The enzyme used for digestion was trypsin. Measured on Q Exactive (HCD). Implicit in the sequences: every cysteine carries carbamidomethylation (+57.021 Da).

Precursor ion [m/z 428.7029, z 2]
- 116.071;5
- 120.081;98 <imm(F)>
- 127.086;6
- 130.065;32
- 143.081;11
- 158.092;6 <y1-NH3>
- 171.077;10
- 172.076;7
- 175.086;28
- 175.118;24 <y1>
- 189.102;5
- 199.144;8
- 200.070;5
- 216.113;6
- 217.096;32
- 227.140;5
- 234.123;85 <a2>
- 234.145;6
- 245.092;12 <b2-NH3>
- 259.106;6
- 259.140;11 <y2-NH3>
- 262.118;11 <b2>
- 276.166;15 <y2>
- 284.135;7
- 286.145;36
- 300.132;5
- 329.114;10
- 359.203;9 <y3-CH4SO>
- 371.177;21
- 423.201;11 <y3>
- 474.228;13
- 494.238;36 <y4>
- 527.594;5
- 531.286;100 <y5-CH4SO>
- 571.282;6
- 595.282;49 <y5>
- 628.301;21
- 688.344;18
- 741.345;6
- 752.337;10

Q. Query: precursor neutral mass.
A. Evaluating 2 × (m/z − 1.00728) gives 855.391 Da.

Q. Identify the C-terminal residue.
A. Residue: arginine (R).

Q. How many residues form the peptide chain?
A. Peptide length = 7 residues.

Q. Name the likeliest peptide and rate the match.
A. NFTAM(ox)TR (confidence 0.99)

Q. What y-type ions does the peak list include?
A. y1, y2, y3, y4 and y5.